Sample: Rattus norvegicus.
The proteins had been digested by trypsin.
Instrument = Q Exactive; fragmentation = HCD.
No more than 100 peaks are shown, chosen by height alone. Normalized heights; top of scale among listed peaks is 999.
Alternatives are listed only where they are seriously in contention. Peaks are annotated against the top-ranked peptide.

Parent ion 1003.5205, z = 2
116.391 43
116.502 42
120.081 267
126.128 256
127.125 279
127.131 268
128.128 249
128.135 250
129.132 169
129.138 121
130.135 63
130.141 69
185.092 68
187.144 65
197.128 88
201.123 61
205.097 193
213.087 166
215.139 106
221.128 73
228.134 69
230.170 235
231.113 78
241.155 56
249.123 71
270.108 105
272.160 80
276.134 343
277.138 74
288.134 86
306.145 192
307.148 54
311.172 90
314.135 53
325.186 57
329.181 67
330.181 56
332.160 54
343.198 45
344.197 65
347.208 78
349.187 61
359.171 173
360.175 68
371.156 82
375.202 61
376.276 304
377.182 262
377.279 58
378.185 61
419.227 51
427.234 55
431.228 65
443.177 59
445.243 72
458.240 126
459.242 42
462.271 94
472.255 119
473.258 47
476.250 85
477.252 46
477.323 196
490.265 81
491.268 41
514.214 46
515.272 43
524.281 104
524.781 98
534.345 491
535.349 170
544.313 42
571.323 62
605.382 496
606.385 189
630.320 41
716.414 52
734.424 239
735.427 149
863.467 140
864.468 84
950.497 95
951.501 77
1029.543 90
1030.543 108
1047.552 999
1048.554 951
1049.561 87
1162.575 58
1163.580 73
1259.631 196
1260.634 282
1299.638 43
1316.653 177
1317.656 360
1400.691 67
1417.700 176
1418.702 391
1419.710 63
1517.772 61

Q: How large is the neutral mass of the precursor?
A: The m/z less the proton mass (1.00728), all multiplied by 2, is 2005.026 Da.

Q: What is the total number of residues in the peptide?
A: Length: 18 residues.

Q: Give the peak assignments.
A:
m/z 376.28: y1+ +K[+229.1629]
m/z 477.32: y2+ +T
m/z 534.35: y3+ +G
m/z 605.38: y4+ +A
m/z 734.42: y5+ +E
m/z 863.47: y6+ +E
m/z 950.50: y7+ +S
m/z 1047.55: y8+ +P
m/z 1162.58: y9+ +D
m/z 1259.63: y10+ +P
m/z 630.32: y10++
m/z 1316.65: y11+ +G
m/z 1417.70: y12+ +T
m/z 215.14: b2+ +LT
m/z 419.23: b4+ +FG
m/z 490.27: b5+ +A
m/z 716.41: y5-H2O+
m/z 1029.54: y8-H2O+
m/z 197.13: b2-H2O+
m/z 344.20: b3-H2O+
m/z 472.26: b5-H2O+
m/z 571.32: b6-H2O+
m/z 187.14: a2+
m/z 462.27: a5+
m/z 185.09: internal-PS
m/z 201.12: internal-VT
m/z 205.10: internal-FG
m/z 213.09: internal-PD
m/z 221.13: internal-TF-CO
m/z 228.13: internal-GAV
m/z 231.11: internal-TF-H2O
m/z 249.12: internal-TF
m/z 270.11: internal-GPD
m/z 272.16: internal-AVT
m/z 276.13: internal-FGA
m/z 288.13: internal-TFG-H2O
m/z 306.15: internal-TFG
m/z 314.14: internal-PSE
m/z 329.18: internal-GAVT
m/z 371.16: internal-TGPD
m/z 375.20: internal-FGAV
m/z 377.18: internal-TFGA
m/z 443.18: internal-PSEE
m/z 514.21: internal-PSEEA
m/z 120.08: imm(F)
m/z 230.17: whole tag
m/z 126.13: tag reporter
m/z 127.13: tag reporter
m/z 127.13: tag reporter
m/z 128.13: tag reporter
m/z 128.14: tag reporter
m/z 129.13: tag reporter
m/z 129.14: tag reporter
m/z 130.14: tag reporter
m/z 130.14: tag reporter
m/z 277.14: internal-FGA 13C
m/z 307.15: internal-TFG 13C
m/z 377.28: y1+ 13C
m/z 378.19: internal-TFGA 13C
m/z 473.26: b5-H2O+ 13C
m/z 491.27: b5+ 13C
m/z 535.35: y3+ 13C
m/z 606.39: y4+ 13C
m/z 735.43: y5+ 13C
m/z 864.47: y6+ 13C
m/z 951.50: y7+ 13C
m/z 1030.54: y8-H2O+ 13C
m/z 1048.55: y8+ 13C
m/z 1049.56: y8+ 13C2
m/z 1163.58: y9+ 13C
m/z 1260.63: y10+ 13C

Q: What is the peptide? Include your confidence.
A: LTFGAVTGPDPSEEAGTK[+229.1629]
Match confidence: confident, 99%

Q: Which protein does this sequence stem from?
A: Protein-glutamine gamma-glutamyltransferase 2 (Tgm2, Q9WVJ6), residues 57 to 74.

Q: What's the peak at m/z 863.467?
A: The m/z 863.467 peak is y6+, meaning the last 6 residues (EEAGTK), charge 1+.